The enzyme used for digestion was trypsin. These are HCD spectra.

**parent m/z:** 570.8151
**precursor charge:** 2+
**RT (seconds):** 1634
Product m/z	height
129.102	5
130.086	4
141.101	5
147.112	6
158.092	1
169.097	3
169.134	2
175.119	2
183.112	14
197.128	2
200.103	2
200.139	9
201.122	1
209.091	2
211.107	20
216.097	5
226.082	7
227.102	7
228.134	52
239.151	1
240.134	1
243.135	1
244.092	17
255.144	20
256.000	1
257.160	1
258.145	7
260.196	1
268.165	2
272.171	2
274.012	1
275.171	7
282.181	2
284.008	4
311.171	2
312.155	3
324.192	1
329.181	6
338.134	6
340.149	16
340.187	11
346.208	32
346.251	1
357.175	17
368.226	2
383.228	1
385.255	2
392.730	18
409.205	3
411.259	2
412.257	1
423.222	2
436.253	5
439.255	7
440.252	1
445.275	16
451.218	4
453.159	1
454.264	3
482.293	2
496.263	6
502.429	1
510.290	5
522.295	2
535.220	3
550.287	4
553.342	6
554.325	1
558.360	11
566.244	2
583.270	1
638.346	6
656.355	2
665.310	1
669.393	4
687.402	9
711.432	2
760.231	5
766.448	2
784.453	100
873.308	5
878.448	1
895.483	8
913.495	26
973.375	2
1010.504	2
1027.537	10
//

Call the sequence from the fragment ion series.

Charge 2+ and m/z 570.8151 put the neutral mass of the precursor at 1139.616 Da.

In the y series, reading runs from the C-terminus and begins at water plus a proton (19.018):
y1 147.112: +128.094 = K
y2 275.171: +128.059 = Q
y3 346.208: +71.037 = A
y4 445.275: +99.067 = V
y5 558.360: +113.085 = L/I
y6 687.402: +129.042 = E
y7 784.453: +97.051 = P
y8 913.495: +129.042 = a gap consistent with E
y9 1027.537: +114.042 = N
The gap from the last y ion to the whole peptide (MH+) is 113.09, which corresponds to L/I

Starting from a proton (1.007), the b series reads from the N-terminus:
b2 228.134: +227.127 = tentatively A + R, or L/I + N, or Q + V, order unknown
b3 357.175: +129.041 = a gap consistent with E
b5 583.270: +226.095 = tentatively E + P, order unknown

Partial sequence: LN{129.041}PELVAQK. L stands for leucine or isoleucine, which have the same mass.

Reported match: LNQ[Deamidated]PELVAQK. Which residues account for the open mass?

Q[Deamidated] accounts for the 129.041 gap (calc. 129.043).
Whole peptide: calculated 1139.619 Da, measured 1139.616.

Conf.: 99%
Matched peaks: 147.112 = y1; 275.171 = y2; 346.208 = y3; 445.275 = y4; 558.360 = y5; 687.402 = y6; 784.453 = y7; 392.730 = y7++; 913.495 = y8; 1027.537 = y9; 228.134 = b2; 357.175 = b3; 583.270 = b5; 129.102 = y1-H2O; 130.086 = y1-NH3; 257.160 = y2-H2O; 258.145 = y2-NH3; 669.393 = y6-H2O; 766.448 = y7-H2O; 895.483 = y8-H2O; 1010.504 = y9-NH3; 211.107 = b2-NH3; 340.149 = b3-NH3; 566.244 = b5-NH3; 200.139 = a2; 329.181 = a3; 200.103 = int. AQ; 216.097 = int. NQ[Deamidated]-CO; 227.102 = int. Q[Deamidated]P; 243.135 = int. EL; 244.092 = int. NQ[Deamidated]; 340.187 = int. PEL; 412.257 = int. LVAQ; 439.255 = int. PELV; 510.290 = int. PELVA; 638.346 = int. PELVAQ